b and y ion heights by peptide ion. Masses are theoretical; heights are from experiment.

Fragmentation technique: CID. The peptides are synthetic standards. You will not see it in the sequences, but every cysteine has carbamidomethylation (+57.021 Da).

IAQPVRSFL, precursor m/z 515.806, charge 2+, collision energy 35
185.128 | 80 (b2)
279.170 | 10 (y2)
313.187 | 330 (b3)
333.208 | 10 (b6 2+)
366.202 | 10 (y3)
423.745 | 260 (y7 2+)
450.259 | 130 (b8 2+)
459.264 | 30 (y8 2+)
509.308 | 20 (b5)
522.303 | 40 (y4)
665.409 | 30 (b6)
718.425 | 1000 (y6)
846.483 | 80 (y7)
899.510 | 30 (b8)
917.520 | 20 (y8)

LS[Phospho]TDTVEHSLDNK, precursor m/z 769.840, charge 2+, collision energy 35
261.156 | 1000 (y2)
281.090 | 20 (b2)
357.182 | 10 (y6 2+)
376.183 | 130 (y3)
489.267 | 120 (y4)
497.164 | 100 (b4)
521.762 | 110 (y9 2+)
525.711 | 310 (b9 2+)
576.299 | 280 (y5)
579.275 | 30 (y10 2+)
582.253 | 130 (b10 2+)
598.212 | 50 (b5)
629.799 | 680 (y11 2+)
639.766 | 90 (b11 2+)
696.788 | 30 (b12 2+)
697.280 | 170 (b6)
826.323 | 40 (b7)
842.400 | 470 (y7)
941.469 | 120 (y8)
963.382 | 90 (b8)
1042.516 | 240 (y9)
1157.543 | 50 (y10)
1163.498 | 60 (b10)
1258.591 | 20 (y11)
1278.525 | 370 (b11)
1392.568 | 50 (b12)

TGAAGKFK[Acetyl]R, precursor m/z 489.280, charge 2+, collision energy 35
159.076 | 200 (b2)
175.119 | 140 (y1)
230.114 | 430 (b3)
243.637 | 30 (b6 2+)
301.151 | 160 (b4)
310.698 | 40 (y4 2+)
317.171 | 60 (b7 2+)
339.208 | 150 (y5 2+)
345.224 | 190 (y2)
358.172 | 110 (b5)
374.727 | 640 (y6 2+)
402.224 | 50 (b8 2+)
410.245 | 970 (y7 2+)
438.756 | 400 (y8 2+)
492.293 | 70 (y3)
620.388 | 280 (y4)
633.336 | 80 (b7)
677.409 | 1000 (y5)
748.446 | 420 (y6)
803.441 | 120 (b8)
819.484 | 70 (y7)

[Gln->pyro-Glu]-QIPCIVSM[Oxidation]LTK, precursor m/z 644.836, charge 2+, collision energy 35
482.207 | 170 (b4)
532.778 | 1000 (y9 2+)
595.312 | 140 (y5)
694.380 | 120 (y6)
807.464 | 10 (y7)
1041.511 | 10 (b9)
1142.558 | 20 (b10)

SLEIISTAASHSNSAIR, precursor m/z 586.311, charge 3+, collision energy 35
201.123 | 70 (b2)
330.166 | 100 (b3)
392.707 | 20 (y7 2+)
436.223 | 20 (y8 2+)
443.250 | 100 (b4)
446.272 | 20 (y4)
471.741 | 50 (y9 2+)
507.260 | 80 (y10 2+)
556.334 | 80 (b5)
557.784 | 110 (y11 2+)
560.315 | 10 (y5)
601.300 | 370 (y12 2+)
643.366 | 20 (b6)
647.347 | 20 (y6)
656.331 | 10 (b13 2+)
657.842 | 520 (y13 2+)
714.384 | 390 (y14 2+)
778.905 | 1000 (y15 2+)
815.451 | 20 (b8)
942.475 | 10 (y9)

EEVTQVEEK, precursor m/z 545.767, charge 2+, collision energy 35
259.092 | 70 (b2)
276.155 | 140 (y2)
358.161 | 40 (b3)
367.190 | 60 (y6 2+)
405.198 | 570 (y3)
416.724 | 190 (y7 2+)
459.209 | 20 (b4)
504.266 | 760 (y4)
587.267 | 30 (b5)
632.325 | 550 (y5)
686.336 | 30 (b6)
733.373 | 1000 (y6)
815.378 | 30 (b7)
832.441 | 210 (y7)
944.421 | 20 (b8)

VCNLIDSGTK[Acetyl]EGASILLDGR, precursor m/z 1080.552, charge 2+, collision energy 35
347.167 | 210 (y3)
374.149 | 60 (b3)
460.251 | 320 (y4)
487.233 | 170 (b4)
515.780 | 20 (y10 2+)
565.779 | 30 (b10 2+)
573.336 | 770 (y5)
600.317 | 250 (b5)
630.300 | 40 (b11 2+)
651.357 | 10 (y12 2+)
658.811 | 60 (b12 2+)
679.867 | 60 (y13 2+)
686.420 | 300 (y6)
694.330 | 50 (b13 2+)
715.344 | 160 (b6)
723.383 | 20 (y14 2+)
737.846 | 30 (b14 2+)
773.452 | 770 (y7)
780.897 | 40 (y15 2+)
794.388 | 20 (b15 2+)
802.376 | 150 (b7)
837.439 | 70 (y16 2+)
844.489 | 170 (y8)
850.930 | 60 (b16 2+)
859.398 | 100 (b8)
893.981 | 570 (y17 2+)
901.510 | 800 (y9)
907.472 | 40 (b17 2+)
951.002 | 200 (y18 2+)
960.445 | 220 (b9)
993.496 | 100 (b19 2+)
1030.553 | 1000 (y10)
1031.018 | 410 (y19 2+)
1130.551 | 300 (b10)
1200.658 | 500 (y11)
1259.594 | 340 (b11)
1301.706 | 230 (y12)
1316.615 | 60 (b12)
1358.727 | 380 (y13)
1387.652 | 270 (b13)
1445.759 | 820 (y14)
1474.684 | 120 (b14)
1560.786 | 950 (y15)
1587.768 | 160 (b15)
1673.870 | 190 (y16)
1700.852 | 170 (b16)
1786.954 | 190 (y17)
1813.936 | 250 (b17)
1900.997 | 20 (y18)
1928.963 | 120 (b18)
1985.985 | 40 (b19)

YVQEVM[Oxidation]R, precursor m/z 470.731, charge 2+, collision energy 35
175.119 | 30 (y1)
263.139 | 320 (b2)
322.154 | 60 (y2)
339.666 | 220 (y5 2+)
389.200 | 20 (y6 2+)
391.198 | 120 (b3)
421.223 | 80 (y3)
520.240 | 40 (b4)
550.265 | 260 (y4)
619.309 | 30 (b5)
678.324 | 1000 (y5)
766.344 | 40 (b6)
777.392 | 20 (y6)